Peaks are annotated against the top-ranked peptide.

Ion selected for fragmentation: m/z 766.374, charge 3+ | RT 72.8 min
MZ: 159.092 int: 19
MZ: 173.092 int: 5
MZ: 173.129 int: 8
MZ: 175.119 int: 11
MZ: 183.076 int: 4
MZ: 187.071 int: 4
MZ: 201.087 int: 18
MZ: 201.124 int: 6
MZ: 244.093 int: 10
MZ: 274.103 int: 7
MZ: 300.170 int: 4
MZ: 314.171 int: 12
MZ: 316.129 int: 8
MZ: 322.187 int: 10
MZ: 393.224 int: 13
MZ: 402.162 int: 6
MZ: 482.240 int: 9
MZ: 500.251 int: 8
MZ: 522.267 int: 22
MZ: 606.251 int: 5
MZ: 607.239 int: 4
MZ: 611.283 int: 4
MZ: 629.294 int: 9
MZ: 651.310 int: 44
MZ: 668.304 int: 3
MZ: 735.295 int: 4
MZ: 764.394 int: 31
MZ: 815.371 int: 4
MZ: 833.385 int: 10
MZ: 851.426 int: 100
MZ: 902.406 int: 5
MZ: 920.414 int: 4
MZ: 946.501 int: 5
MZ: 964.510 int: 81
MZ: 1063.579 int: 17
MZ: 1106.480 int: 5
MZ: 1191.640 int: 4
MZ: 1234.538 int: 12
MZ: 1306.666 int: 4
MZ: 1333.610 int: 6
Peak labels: y1+ +R = 175.119 | y2+ +F = 322.187 | y3+ +A = 393.224 | y4+ +E = 522.267 | y5+ +E = 651.310 | y6+ +L = 764.394 | y7+ +S = 851.426 | y8+ +L = 964.510 | y9+ +V = 1063.579 | y10+ +Q = 1191.640 | y11+ +D = 1306.666 | b2+ +EA = 201.087 | b3+ +L = 314.171 | b4+ +W = 500.251 | b5+ +E = 629.294 | b7+ +GF = 833.385 | b8+ +S = 920.414 | b10+ +AD = 1106.480 | b11+ +Q = 1234.538 | b12+ +V = 1333.610 | y8-H2O+ = 946.501 | b2-H2O+ = 183.076 | b4-H2O+ = 482.240 | b5-H2O+ = 611.283 | b6-H2O+ = 668.304 | b7-H2O+ = 815.371 | b8-H2O+ = 902.406 | a2+ = 173.092 | int(LS-CO) = 173.129 | int(EG) = 187.071 | int(LS) = 201.124 | int(DQ) = 244.093 | int(SAD) = 274.103 | int(LW) = 300.170 | int(WE) = 316.129 | int(SADQ) = 402.162 | W immonium = 159.092
First choice: EALWEGFSADQVLSLEEAFR
Match confidence: high
Mods: none
Chemical formula: C104H153N25O34
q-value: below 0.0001
Source protein: DUF1488 domain-containing protein (H16_A1365, Q0KBX0)
Residues: 36-55
Observed mass: 2296.100 Da
Order not shown by the fragments: E1-A2, G6-F7

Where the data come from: Derived from Cupriavidus necator H16. Sample details: strain: H16 (DSM 428); genome: GCA_000009285.2; material: whole cells; setting: chemostat steady state; medium: minimal medium, ammonium limitation (fructose carbon source); dilution rate: 0.20 per hour. The peptides result from digestion with trypsin. Recorded with HCD fragmentation (instrument: Q Exactive HF).